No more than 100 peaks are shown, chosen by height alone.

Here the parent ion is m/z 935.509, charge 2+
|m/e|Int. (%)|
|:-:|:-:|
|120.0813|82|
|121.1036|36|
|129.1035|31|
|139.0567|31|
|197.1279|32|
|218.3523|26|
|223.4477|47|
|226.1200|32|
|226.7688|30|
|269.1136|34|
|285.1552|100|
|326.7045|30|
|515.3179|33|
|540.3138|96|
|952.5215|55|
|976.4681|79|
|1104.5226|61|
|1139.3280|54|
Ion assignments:
m/z 515.3179: y(5)+
m/z 976.4681: y(9)+
m/z 1104.5226: y(10)+ +Q
m/z 285.1552: b(3)+ +NAV
m/z 540.3138: b(6)+ +ALA
m/z 129.1035: y(1)-H2O+
Assignment: NAVALAILQMENSPISAK
Conf.: good, 90%
PTMs: none | Formula: C81H140N22O26S | Calculated monoisotopic mass: 1869.0030 Da | Intensity explained: 45% | Bond coverage: 5 of 17 | Protein match: H/ACA ribonucleoprotein complex subunit 2 (Tb09.160.3670, Q38F38) | Residues: 97-114 | Measured neutral mass: 1869.003 Da

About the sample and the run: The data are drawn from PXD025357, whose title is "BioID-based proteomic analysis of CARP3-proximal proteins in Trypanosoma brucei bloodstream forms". In terms of species, the sample is from Trypanosoma brucei. Sample conditions: material: cells; time: bloodstream form. The sample was digested using trypsin. Acquisition instrument: Q Exactive. The software merged each recognised isotope cluster into one peak at charge 1.